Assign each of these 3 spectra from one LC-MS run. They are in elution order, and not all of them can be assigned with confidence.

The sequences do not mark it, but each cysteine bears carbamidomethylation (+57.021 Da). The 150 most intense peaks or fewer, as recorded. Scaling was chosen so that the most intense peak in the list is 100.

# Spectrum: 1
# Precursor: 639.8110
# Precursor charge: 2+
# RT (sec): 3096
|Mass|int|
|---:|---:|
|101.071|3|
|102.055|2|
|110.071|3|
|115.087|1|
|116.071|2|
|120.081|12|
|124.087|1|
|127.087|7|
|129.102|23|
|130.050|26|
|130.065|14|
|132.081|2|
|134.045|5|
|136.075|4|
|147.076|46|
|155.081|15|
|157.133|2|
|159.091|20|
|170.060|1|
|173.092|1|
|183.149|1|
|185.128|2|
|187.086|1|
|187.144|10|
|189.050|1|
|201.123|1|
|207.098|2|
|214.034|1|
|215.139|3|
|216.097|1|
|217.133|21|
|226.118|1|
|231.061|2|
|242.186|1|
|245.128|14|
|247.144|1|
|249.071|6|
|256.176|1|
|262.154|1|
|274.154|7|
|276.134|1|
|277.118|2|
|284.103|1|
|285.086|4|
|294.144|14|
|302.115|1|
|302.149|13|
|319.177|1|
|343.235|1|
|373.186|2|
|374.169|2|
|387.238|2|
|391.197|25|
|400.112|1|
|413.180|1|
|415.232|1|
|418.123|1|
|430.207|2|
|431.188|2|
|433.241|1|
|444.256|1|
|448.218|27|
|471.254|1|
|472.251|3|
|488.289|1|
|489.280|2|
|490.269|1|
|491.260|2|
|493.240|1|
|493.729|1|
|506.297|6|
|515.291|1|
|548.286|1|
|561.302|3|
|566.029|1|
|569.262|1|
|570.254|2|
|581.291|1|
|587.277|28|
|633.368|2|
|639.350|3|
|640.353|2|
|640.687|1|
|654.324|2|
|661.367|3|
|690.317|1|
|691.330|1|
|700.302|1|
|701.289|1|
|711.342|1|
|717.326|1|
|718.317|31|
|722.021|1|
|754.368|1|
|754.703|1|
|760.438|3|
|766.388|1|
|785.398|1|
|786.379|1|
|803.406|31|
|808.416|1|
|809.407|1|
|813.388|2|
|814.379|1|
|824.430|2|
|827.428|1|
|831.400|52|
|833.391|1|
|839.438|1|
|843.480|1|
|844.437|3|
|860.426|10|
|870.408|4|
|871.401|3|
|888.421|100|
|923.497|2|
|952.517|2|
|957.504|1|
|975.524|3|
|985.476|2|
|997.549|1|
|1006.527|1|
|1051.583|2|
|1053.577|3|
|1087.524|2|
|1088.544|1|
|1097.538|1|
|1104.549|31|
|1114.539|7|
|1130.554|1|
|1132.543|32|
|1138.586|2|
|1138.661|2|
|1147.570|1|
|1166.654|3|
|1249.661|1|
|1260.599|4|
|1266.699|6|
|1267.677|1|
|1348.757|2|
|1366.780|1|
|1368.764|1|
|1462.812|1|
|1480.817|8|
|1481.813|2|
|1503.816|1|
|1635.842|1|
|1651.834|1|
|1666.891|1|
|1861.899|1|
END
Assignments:
888.421  b8
831.400  b7
147.076  y1
1132.543  b10
1104.549  a10
803.406  a7
718.317  b6
587.277  b5
448.218  y4
130.050  y1-NH3
391.197  y3
217.133  int PF-CO
155.081  int GP
245.128  int PF
294.144  y2
302.149  int GPF
120.081  imm(F)
860.426  a8
1114.539  b10-H2O
127.087  int GP-CO
870.408  b8-H2O
472.251  b4
561.302  y5
101.071  imm(Q)
871.401  b8-NH3
570.254  b5-NH3
374.169  y3-NH3
277.118  y2-NH3
373.186  y3-H2O
430.207  y4-H2O
985.476  b9
102.055  imm(E)
813.388  b7-H2O
431.188  y4-NH3
569.262  b5-H2O
256.176  b2
701.289  b6-NH3
814.379  b7-NH3
493.240  b9++
700.302  b6-H2O
276.134  y2-H2O
415.232  int LGPF
444.256  a4
Candidates, best first:
- RVSEDMLGPFQ (prob. 99%)
Calculated mass: 1277.6074 Da
Backbone bonds with an ion: 8 of 10

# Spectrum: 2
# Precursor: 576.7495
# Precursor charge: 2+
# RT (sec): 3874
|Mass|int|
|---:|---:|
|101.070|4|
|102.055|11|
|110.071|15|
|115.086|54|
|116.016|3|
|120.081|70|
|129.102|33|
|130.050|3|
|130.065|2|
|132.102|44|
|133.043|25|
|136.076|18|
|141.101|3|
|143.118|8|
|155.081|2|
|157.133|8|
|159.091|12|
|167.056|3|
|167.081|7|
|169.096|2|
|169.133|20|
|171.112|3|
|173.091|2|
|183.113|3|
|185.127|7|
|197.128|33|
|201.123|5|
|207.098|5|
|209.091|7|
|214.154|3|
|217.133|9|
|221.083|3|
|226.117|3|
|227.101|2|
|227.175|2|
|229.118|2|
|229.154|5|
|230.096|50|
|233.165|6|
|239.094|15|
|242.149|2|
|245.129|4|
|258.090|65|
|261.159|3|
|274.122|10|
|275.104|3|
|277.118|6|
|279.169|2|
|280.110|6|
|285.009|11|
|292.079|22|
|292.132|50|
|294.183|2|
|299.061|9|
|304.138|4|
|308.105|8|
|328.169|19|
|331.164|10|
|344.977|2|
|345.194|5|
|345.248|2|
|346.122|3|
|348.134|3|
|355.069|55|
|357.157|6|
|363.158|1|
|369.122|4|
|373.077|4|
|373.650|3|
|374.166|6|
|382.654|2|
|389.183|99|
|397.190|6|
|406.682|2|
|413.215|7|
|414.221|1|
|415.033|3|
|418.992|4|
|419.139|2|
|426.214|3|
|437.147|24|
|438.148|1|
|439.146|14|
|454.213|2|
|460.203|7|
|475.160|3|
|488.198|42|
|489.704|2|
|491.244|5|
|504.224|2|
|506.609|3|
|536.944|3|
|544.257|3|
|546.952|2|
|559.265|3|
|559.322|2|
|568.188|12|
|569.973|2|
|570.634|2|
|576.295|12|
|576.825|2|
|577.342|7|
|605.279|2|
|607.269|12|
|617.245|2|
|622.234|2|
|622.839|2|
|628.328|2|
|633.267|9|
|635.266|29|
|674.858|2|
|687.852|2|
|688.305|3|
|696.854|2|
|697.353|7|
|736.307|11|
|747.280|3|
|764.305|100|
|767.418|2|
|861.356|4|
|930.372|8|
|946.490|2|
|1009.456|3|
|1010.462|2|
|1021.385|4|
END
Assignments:
764.305  b6
389.183  y3
120.081  imm(F)
258.090  int PC
292.132  y2
230.096  int PC-CO
132.102  y1
488.198  b4
197.128  b2
635.266  b5
133.043  imm(C(cam))
437.147  int CFE
292.079  int MC
169.133  a2
328.169  b3
439.146  int MCF
607.269  a5
568.188  int MCFE
102.055  imm(E)
274.122  y2-H2O
308.105  int CF
460.203  a4
209.091  int EP-H2O
277.118  int FE
280.110  int CF-CO
861.356  b7
1021.385  b8
227.101  int EP
419.139  int CFE-H2O
438.148  int CFE isotope
Candidates, best first:
- PVMCFEPCL (prob. 98%)
Calculated mass: 1151.4814 Da
Backbone bonds with an ion: 7 of 8
Source protein: Small proline-rich protein 2A1 (Sprr2a1, Q9CQK8)

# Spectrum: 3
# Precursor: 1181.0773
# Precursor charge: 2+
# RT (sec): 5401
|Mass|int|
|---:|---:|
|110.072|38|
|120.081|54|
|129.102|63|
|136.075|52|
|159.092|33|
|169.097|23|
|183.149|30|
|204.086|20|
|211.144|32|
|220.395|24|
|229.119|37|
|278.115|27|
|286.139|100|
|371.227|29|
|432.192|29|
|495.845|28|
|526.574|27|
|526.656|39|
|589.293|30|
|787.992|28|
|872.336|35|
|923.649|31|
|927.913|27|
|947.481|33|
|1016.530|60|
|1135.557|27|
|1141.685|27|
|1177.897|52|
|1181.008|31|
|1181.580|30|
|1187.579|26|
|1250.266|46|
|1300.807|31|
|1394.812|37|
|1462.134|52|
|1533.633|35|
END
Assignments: no ion series assigned
Candidates, best first: none found

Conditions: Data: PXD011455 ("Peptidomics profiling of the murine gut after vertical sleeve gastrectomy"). The specimen is from Mus musculus. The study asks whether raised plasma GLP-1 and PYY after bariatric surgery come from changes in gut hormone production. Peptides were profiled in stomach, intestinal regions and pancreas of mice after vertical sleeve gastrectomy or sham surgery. Was there a digestion step? No, the peptides were measured without protease treatment. The instrument in this experiment was Q Exactive.